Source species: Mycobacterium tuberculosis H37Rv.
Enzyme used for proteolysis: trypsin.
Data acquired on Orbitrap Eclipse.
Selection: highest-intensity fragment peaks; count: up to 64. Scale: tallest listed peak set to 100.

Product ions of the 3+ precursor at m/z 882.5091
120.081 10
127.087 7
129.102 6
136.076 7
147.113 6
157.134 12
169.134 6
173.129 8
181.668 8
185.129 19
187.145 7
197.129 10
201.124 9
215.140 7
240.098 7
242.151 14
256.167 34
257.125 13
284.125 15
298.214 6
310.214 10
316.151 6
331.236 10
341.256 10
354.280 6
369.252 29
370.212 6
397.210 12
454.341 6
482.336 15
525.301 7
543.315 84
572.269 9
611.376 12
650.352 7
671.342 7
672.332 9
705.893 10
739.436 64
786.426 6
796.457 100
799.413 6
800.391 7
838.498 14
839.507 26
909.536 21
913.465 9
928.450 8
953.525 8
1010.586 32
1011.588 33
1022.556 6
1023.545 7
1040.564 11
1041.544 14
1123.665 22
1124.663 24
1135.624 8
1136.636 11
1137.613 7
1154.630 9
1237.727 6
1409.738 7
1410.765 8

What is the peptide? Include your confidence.
ALALLEQVDSLQQILTIGPVPDALK
Match confidence: 99%

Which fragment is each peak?
129.102 is y1-18, 147.113 is y1, 157.134 is a2, 169.134 is internal PV-28, 173.129 is internal SL-28, 185.129 is b2, 187.145 is internal LT-28, 197.129 is internal PV, 201.124 is internal SL, 215.140 is internal LT, 242.151 is internal LQ, 256.167 is b3, 257.125 is internal QQ, 284.125 is internal PDA, 298.214 is internal LAL, 316.151 is internal DSL, 331.236 is y3, 341.256 is a4, 369.252 is b4, 370.212 is internal LQQ, 397.210 is internal PDAL, 454.341 is a5, 482.336 is b5, 525.301 is y5-18, 543.315 is y5, 611.376 is b6, 739.436 is b7, 796.457 is y8, 838.498 is b8, 909.536 is y9, 953.525 is b9, 1010.586 is y10, 1011.588 is y10 isotope, 1022.556 is b10-18, 1023.545 is b10-17, 1040.564 is b10, 1123.665 is y11, 1124.663 is y11 isotope, 1135.624 is b11-18, 1136.636 is b11-17, 1409.738 is b13

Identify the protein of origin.
Medium/long-chain-fatty-acid--CoA ligase FadD8 (fadD8, O06417), residues 161 to 185.

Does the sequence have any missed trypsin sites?
Count: 0.